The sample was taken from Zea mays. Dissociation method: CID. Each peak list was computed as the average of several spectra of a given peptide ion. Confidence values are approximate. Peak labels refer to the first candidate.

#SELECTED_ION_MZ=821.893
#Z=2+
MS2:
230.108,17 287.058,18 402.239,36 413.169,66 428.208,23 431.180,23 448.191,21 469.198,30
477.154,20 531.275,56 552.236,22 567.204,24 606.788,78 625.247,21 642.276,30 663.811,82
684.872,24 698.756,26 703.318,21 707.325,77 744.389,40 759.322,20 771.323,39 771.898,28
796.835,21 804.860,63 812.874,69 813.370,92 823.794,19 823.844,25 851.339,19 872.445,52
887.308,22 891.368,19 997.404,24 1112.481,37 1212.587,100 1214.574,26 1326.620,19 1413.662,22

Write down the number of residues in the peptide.
Peptide length = 14 residues.

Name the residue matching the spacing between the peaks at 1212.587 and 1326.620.
Between the peaks lies a gap of 114.033, matching asparagine (N), for which the residue mass is 114.043.

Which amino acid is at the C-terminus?
R = arginine.

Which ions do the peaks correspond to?
402.239 y(3)
531.275 y(4)
744.389 y(6)
872.445 y(7)
1212.587 y(10)
606.788 y(10)²⁺
1326.620 y(11)
663.811 y(11)²⁺
1413.662 y(12)
707.325 y(12)²⁺
230.108 b(2)
431.180 b(4)
642.276 b(6)
771.323 b(7)
1112.481 b(10)
428.208 y(7)-NH3²⁺
413.169 b(4)-H2O
625.247 b(6)-NH3
812.874 p-H2O²⁺
813.370 p-NH3²⁺
469.198 internal PNEQ

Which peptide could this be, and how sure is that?
* TQSNPNEQNVELNR (near certain, 99%)

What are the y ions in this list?
y3, y4, y6, y7, y10, y11 and y12.